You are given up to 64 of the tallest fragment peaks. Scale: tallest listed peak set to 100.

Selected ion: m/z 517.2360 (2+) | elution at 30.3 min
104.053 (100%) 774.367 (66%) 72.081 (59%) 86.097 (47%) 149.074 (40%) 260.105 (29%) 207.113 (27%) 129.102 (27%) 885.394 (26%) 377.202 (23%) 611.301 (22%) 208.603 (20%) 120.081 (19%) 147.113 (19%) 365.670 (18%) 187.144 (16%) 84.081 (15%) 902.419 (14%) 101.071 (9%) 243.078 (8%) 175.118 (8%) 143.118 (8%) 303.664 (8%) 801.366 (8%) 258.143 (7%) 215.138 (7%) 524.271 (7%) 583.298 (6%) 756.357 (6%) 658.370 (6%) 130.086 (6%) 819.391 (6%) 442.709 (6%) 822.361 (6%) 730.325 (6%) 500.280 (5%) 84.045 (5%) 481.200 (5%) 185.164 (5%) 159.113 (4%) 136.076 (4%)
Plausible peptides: {"MQYSFTEK": "very strong, 99%"}
PTMs: none; Formula: C46H68N10O15S; Matched intensity: 57%; Bonds covered: 6 of 7; Neutral mass: 1032.457 Da; Order not shown by the fragments: T6-E7
Fragment ions: 104.05 immonium M, 774.37 y6, 260.11 b2, 129.10 y1-H2O, 885.39 y7-NH3, 377.20 y3, 611.30 y5, 120.08 immonium F, 147.11 y1, 84.08 immonium K-NH3, 902.42 y7, 101.07 immonium Q, 243.08 b2-NH3, 258.14 y2-H2O, 524.27 y4, 756.36 y6-H2O, 130.09 y1-NH3, 442.71 y7-H2O++, 84.05 immonium E-H2O, 136.08 immonium Y

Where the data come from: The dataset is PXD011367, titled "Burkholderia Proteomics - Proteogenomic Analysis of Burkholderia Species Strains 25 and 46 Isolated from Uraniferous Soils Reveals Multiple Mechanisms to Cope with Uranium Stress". The sample under study is from Burkholderia sp. H5.7(2011). For digestion, trypsin was used. Data were collected on Q Exactive.